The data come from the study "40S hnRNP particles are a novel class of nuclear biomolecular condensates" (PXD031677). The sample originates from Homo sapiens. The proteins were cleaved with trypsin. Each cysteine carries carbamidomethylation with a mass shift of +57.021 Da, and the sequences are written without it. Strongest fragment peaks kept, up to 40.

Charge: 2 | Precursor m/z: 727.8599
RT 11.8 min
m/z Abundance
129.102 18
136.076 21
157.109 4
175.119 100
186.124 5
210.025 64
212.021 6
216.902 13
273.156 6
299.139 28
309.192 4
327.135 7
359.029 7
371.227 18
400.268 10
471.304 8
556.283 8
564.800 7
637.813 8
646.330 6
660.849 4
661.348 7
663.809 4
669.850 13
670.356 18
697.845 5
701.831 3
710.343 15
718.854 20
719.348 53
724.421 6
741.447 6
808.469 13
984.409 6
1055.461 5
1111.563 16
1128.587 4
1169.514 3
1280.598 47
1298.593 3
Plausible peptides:
1) YYGGGSEGGRAPKR, 90%
Elemental formula: C62H95N21O20; Calculated monoisotopic mass: 1453.7062 Da; Intensity explained: 65%; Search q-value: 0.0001; Protein: Heterogeneous nuclear ribonucleoprotein L (HNRNPL, P14866); Position in protein: 47-60; Organism: Homo sapiens; Precursor neutral mass: 1453.705 Da
Assignments: 136.076 [immonium Y]; 157.109 [y1-H2O]; 175.119 [y1]; 299.139 [a2]; 327.135 [b2]; 371.227 [y7^2+]; 400.268 [y3]; 471.304 [y4]; 556.283 [y12-NH3^2+]; 564.800 [y12^2+]; 637.813 [y13-NH3^2+]; 646.330 [y13^2+]; 718.854 [precursor-H2O^2+]; 719.348 [precursor-NH3^2+]; 724.421 [y7-NH3]; 741.447 [y7]; 984.409 [b10]; 1055.461 [b11]; 1111.563 [y12-NH3]; 1128.587 [y12]; 1280.598 [b13]